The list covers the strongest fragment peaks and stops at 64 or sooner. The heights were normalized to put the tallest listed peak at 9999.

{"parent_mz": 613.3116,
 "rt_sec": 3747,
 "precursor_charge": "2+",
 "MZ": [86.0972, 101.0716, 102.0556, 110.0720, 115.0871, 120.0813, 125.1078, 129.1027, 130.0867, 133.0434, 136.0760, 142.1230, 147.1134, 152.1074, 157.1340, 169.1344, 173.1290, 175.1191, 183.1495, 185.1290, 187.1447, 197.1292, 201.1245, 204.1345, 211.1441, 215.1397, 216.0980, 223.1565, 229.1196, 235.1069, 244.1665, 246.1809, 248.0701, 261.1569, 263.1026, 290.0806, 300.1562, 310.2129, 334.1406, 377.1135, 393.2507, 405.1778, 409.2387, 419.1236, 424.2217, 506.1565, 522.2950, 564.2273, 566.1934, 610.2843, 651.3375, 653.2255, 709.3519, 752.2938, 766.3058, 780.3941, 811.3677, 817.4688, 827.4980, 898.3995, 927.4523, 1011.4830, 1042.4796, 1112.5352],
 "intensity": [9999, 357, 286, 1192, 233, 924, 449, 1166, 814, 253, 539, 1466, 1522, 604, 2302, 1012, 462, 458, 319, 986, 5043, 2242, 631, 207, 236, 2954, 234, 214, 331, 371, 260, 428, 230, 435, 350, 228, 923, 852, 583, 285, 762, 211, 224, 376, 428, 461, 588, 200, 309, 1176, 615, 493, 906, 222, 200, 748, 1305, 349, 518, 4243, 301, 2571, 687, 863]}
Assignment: LTLSC(+57.02)EEFVK [secure, 99%]
Mods: carbamidomethylation on C5
Elemental formula: C54H88N12O18S
Calculated monoisotopic mass: 1224.6060 Da
Mass error: +2.1 ppm
Share of listed intensity explained: 66%
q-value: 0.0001
Protein match: Persulfide dioxygenase ETHE1, mitochondrial (ETHE1, O95571)
Location: 215-224
Measured neutral mass: 1224.609 Da
Order not fixed by the main ion series: none
Peaks accounted for: 86.10 (imm L/I); 102.06 (imm E); 120.08 (imm F); 129.10 (y1-H2O); 130.09 (y1-NH3); 133.04 (imm C(cam)); 147.11 (y1); 173.13 (LS-CO internal); 187.14 (a2); 197.13 (b2-H2O); 201.12 (LS internal); 215.14 (b2); 246.18 (y2); 248.07 (SC(+57.02) internal); 290.08 (C(+57.02)E internal); 310.21 (b3-H2O); 377.11 (SC(+57.02)E internal); 393.25 (y3); 419.12 (C(+57.02)EE internal); 506.16 (SC(+57.02)EE internal); 522.30 (y4); 566.19 (C(+57.02)EEF internal); 651.34 (y5); 811.37 (y6); 898.40 (y7); 1011.48 (y8); 1112.54 (y9)
Likely interfering peptide: ALDFAVGEYNK [z=2] - 185.13 (b2); 261.16 (y2); 300.16 (b3); 424.22 (y3); 610.28 (y5); 709.35 (y6); 780.39 (y7)

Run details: The sample was sourced from Homo sapiens. The study maps proteins released by human myeloid cells undergoing TNF-induced apoptosis or necroptosis using label-free proteomics in time-course experiments. These runs are total proteomes of cells treated with vehicle, a caspase inhibitor, or TNF plus a SMAC mimetic for 1 to 7 hours. The sample: time: 7 h; method: label-free. The proteins had been digested by trypsin. How were the ions fragmented? By HCD.